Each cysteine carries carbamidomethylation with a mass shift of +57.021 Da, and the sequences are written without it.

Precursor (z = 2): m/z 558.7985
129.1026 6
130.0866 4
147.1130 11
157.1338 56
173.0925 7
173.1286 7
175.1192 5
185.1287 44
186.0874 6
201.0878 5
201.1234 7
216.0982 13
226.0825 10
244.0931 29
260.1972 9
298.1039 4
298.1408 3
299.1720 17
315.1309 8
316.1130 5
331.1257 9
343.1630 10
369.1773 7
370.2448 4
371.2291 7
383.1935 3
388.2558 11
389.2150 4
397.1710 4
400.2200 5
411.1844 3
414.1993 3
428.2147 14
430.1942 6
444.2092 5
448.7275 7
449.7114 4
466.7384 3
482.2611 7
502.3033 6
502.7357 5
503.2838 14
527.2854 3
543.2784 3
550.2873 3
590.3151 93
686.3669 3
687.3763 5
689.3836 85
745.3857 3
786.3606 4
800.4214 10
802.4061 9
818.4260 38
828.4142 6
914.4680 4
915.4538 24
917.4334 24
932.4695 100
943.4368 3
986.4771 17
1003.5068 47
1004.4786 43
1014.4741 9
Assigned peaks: 147.1130 = y1 +K, 260.1972 = y2 +L, 388.2558 = y3 +Q, 503.2838 = y4 +D, 590.3151 = y5 +S, 689.3836 = y6 +V, 818.4260 = y7 +E, 932.4695 = y8 +N, 466.7384 = y8(2+), 1003.5068 = y9 +A, 185.1287 = b2 +LA, 299.1720 = b3 +N, 428.2147 = b4 +E, 527.2854 = b5 +V, 129.1026 = y1-H2O, 130.0866 = y1-NH3, 370.2448 = y3-H2O, 371.2291 = y3-NH3, 800.4214 = y7-H2O, 986.4771 = y9-NH3, 411.1844 = b4-NH3, 157.1338 = a2, 400.2200 = a4, 550.2873 = precursor-NH3(2+), 186.0874 = int AN, 216.0982 = int NE-CO, 226.0825 = int NE-H2O, 244.0931 = int NE, 315.1309 = int ANE, 331.1257 = int SDQ, 343.1630 = int NEV, 414.1993 = int ANEV, 430.1942 = int NEVS, 444.2092 = int SDQL
Candidate: LANEVSDQLK - 0.99
PTMs: none
Elemental formula: C47H81N13O18
Calculated monoisotopic mass: 1115.5823 Da
Cleavages seen: 9 of 9
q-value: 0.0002
Source protein: ParA family protein (VC_2773, Q9KNG6)
Position in protein: 192-201
Taxon: Vibrio cholerae
Measured neutral mass: 1115.582 Da
Order taken from the database: none

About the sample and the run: Species sampled: Vibrio cholerae O1 biovar El Tor str. N16961. The peptides come from proteins digested with trypsin. The peptides were measured on Orbitrap Fusion Lumos.